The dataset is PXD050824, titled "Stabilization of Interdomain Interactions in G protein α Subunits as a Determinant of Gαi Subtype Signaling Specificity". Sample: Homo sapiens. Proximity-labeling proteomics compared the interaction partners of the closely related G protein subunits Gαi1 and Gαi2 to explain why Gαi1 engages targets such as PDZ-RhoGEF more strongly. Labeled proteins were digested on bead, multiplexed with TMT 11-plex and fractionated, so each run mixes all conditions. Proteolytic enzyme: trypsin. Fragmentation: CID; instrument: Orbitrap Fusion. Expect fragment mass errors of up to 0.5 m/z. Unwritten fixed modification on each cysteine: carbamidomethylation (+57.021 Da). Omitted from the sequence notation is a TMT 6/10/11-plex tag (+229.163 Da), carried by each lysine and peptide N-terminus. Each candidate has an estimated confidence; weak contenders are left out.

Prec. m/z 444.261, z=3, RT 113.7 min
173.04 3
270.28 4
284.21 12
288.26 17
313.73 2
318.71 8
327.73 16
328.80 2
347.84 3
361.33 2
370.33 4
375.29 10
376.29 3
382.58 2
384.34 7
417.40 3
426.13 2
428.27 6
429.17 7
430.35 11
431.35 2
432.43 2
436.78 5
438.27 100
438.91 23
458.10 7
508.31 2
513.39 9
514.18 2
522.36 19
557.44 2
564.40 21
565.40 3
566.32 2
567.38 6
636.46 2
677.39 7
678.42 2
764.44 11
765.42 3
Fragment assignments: 288.26 -> y2 | 417.40 -> y3 | 564.40 -> y4 | 677.39 -> y5 | 764.44 -> y6 | 430.35 -> b2 | 567.38 -> b3 | 284.21 -> b3^2 | 327.73 -> b4^2 | 384.34 -> b5^2 | 522.36 -> b7^2 | 270.28 -> y2-18 | 318.71 -> b4-18^2 | 375.29 -> b5-18^2 | 513.39 -> b7-18^2 | 438.27 -> prec-18^3 | 431.35 -> b2 M+1 | 565.40 -> y4 M+1 | 678.42 -> y5 M+1 | 765.42 -> y6 M+1
Possible sequences:
1. SLHSLFELR - high
Chemical formula: C58[13C]4H100N15[15N]O16
Explained intensity: 77%
Bond coverage: 6 of 8
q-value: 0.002
Termini: one end was not made by the enzyme
Residues whose order the peaks leave open: S1-L2, L8-R9